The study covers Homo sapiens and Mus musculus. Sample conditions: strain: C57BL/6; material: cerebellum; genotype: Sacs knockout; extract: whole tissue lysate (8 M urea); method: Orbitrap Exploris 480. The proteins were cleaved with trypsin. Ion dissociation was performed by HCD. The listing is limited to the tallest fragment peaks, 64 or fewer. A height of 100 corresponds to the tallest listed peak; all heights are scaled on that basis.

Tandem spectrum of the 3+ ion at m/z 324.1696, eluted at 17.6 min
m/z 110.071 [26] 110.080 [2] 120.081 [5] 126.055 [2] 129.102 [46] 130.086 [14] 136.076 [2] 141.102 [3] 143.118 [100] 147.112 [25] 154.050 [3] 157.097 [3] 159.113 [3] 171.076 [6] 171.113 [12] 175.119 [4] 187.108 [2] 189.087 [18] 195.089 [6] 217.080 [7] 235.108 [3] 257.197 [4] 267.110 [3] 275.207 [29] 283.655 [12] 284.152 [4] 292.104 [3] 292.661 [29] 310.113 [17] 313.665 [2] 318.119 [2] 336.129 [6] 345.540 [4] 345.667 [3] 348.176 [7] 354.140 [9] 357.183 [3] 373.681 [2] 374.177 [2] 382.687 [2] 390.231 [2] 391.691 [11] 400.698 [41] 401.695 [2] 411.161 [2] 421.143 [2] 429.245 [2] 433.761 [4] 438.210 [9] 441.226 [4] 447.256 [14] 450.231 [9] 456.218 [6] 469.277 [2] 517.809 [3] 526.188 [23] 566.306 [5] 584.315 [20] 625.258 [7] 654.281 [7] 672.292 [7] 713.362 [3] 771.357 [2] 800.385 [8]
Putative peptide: AVSEHGDKK, very strong
Error: -1.0 ppm
Intensity explained: 80%
Cleavages seen: 8 of 8
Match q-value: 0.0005
Protein: Sodium/potassium-transporting ATPase subunit alpha-1 (Atp1a1, Q8VDN2)
Taxon: Mus musculus
Precursor neutral mass: 969.487 Da
Specificity: one end was not made by the enzyme
Residues the ladder does not order: none
Marked peaks: 110.071 H immonium | 129.102 y1-H2O | 130.086 y1-NH3 | 143.118 a2 | 147.112 y1 | 171.113 b2 | 187.108 y3-NH3++ | 189.087 int. SE-CO | 195.089 int. HG | 217.080 int. SE | 257.197 y2-H2O | 267.110 int. EH | 275.207 y2 | 283.655 y5-H2O++ | 292.661 y5++ | 310.113 int. HGD | 336.129 int. SEH-H2O | 348.176 y6-H2O++ | 354.140 int. SEH | 357.183 y6++ | 390.231 y3 | 391.691 y7-H2O++ | 400.698 y7++ | 411.161 int. SEHG | 429.245 y4-H2O | 438.210 int. HGDK | 441.226 y8-H2O++ | 447.256 y4 | 450.231 y8++ | 566.306 y5-H2O | 584.315 y5 | 713.362 y6 | 800.385 y7